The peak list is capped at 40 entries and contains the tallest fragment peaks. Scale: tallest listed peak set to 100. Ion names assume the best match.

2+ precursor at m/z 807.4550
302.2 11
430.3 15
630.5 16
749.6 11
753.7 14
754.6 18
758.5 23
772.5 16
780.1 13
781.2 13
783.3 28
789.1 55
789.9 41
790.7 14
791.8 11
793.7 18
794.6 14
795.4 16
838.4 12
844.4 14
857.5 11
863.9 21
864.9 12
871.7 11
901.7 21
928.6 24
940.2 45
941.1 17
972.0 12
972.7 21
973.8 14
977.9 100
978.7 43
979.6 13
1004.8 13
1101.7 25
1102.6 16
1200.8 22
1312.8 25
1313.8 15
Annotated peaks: 1101.7 (y10); 758.5 (y7); 1200.8 (y11); 972.7 (y9); 630.5 (y6); 1102.6 (y10 M+1); 430.3 (y4); 973.8 (y9 M+1); 838.4 (b8-H2O); 871.7 (y8)
Top hit: GQDIVETLQSLGLIK (prob. 90%)
Modifications: none
Formula: C71H124N18O24
Theoretical neutral mass: 1612.9036 Da
Error: -5.0 ppm
Explained intensity: 20%
Backbone bonds with an ion: 7 of 14
Order not shown by the fragments: G1-I4, S10-L11, G12-K15

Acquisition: organism=Chlamydomonas reinhardtii. Experimental condition: run type: fraction series; strain: UTEX 2337 (cell wall-less); material: whole cells; extract: nuclear extract (CelLytic PN kit); method: size exclusion fractionation (BioSep-SEC-s4000), Orbitrap Fusion; fraction: 34. Enzymatic digestion was performed using trypsin. Fragment tolerance: 0.5 m/z.